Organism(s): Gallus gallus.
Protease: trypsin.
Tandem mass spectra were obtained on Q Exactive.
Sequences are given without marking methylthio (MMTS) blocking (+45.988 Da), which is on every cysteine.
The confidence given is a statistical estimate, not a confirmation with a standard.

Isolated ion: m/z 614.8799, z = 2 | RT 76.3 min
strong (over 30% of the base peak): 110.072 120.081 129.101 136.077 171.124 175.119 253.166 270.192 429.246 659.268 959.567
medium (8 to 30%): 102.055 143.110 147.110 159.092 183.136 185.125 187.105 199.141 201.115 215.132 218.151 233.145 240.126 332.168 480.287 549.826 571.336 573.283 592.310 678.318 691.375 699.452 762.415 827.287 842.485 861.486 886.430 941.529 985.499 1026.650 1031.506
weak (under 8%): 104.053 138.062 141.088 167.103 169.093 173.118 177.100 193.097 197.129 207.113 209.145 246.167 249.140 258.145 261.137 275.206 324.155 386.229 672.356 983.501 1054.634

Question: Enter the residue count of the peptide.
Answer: A total of 11 residues.

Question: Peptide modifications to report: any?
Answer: The answer is no.

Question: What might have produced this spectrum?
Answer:
1. IRPYAVAAVLR	highly likely, 95%

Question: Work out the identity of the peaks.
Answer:
y9 959.567
b2-NH3 253.166
y1 175.119
Y immonium 136.077
b2 270.192
b8 842.485
y7 699.452
y10-NH3 2+ 549.826
a10 1026.650
y9 2+ 480.287
b10 1054.634
b7 2+ 386.229

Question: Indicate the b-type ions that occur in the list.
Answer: b2, b7, b8 and b10.

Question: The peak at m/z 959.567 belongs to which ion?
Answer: m/z 959.567: y9, the last 9 residues (PYAVAAVLR), charge 1+.